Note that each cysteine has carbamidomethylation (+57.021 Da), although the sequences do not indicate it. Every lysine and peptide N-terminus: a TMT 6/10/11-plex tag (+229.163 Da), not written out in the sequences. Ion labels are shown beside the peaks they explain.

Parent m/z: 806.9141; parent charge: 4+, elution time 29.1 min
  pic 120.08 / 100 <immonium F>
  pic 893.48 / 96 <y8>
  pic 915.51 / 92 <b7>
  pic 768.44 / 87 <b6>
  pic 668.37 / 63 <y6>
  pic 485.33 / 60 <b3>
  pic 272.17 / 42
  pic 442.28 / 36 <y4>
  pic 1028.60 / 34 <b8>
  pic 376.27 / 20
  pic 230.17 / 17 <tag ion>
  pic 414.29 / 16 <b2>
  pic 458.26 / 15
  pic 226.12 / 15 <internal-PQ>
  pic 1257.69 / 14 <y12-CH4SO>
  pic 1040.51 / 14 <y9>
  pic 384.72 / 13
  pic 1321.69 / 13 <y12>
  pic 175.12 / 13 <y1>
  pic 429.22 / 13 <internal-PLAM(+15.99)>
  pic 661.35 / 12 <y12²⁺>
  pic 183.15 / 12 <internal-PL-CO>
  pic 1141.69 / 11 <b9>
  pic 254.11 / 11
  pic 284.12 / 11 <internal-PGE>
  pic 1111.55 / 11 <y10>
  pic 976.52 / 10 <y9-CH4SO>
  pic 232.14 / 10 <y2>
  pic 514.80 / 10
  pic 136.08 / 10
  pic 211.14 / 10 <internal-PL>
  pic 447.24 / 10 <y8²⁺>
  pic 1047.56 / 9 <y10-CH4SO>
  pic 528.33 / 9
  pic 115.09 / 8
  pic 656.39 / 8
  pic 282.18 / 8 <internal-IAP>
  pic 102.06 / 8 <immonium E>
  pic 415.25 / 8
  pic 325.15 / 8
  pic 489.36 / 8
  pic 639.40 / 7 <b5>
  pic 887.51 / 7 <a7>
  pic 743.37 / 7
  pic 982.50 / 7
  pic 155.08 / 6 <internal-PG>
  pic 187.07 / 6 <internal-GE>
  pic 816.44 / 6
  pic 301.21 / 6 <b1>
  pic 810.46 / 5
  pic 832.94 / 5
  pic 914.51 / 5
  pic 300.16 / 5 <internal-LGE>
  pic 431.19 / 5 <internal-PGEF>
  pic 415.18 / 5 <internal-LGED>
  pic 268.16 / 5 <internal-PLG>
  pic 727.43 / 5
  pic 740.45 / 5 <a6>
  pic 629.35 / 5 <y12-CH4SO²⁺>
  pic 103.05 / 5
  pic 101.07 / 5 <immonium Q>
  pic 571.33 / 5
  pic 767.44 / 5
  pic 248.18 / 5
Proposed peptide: AIAPGEFILGEDSETGSPLAM(+15.99)PQPEPLGR
Conf.: near certain
Mods: oxidation on M21
Monoisotopic mass: 3223.6274 Da
Backbone bonds with an ion: 16 of 28
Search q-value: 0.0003
Observed mass: 3223.627 Da
Residues whose order the peaks leave open: P4-G5, G10-S17, P18-L19, P22-Q23, P24-E25, P26-L27

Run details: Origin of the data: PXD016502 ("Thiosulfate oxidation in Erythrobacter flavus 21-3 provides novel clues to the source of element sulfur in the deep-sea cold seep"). Taxon: Qipengyuania flava. Protease: trypsin. Instrument: Q Exactive Plus; fragmentation: HCD.